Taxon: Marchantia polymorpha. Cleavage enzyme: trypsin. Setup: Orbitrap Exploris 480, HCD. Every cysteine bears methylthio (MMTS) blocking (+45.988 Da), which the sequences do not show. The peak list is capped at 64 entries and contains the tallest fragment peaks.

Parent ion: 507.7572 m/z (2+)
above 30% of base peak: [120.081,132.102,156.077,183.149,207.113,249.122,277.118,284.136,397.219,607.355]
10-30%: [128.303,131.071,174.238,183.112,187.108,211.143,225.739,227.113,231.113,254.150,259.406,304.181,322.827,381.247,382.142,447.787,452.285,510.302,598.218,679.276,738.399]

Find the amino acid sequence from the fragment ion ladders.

Neutral precursor mass: 1013.500 Da, from m/z 507.7572 at charge 2+.

The y series goes from the C-terminus, and its starting value is water plus a proton (19.018):
y1 156.077: +137.059 = H
y2 227.113: +71.036 = A
y3 284.136: +57.023 = G
y4 397.219: +113.083 = L/I
y5 510.302: +113.083 = L/I
y6 607.355: +97.053 = P
y7 738.399: +131.044 = M
Gap between the last y ion and the whole peptide (MH+): 276.11 = perhaps E + F (order unknown)

These steps get as far as <gap 276.11>MPLLGAH, leaving the gaps open. Read L as L or I.

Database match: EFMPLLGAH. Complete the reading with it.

276.11 Da is EF, whose residues add up to 276.111.
The peptide's calculated mass is 1013.500 Da.

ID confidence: 99%
Identified fragments:
120.081: Imm-F
156.077: y1
183.149: int(PL-CO)
211.143: int(PL)
227.113: y2
249.122: a2
277.118: b2
284.136: y3
304.181: y6++
381.247: int(PLLG)
397.219: y4
452.285: int(PLLGA)
510.302: y5
607.355: y6
738.399: y7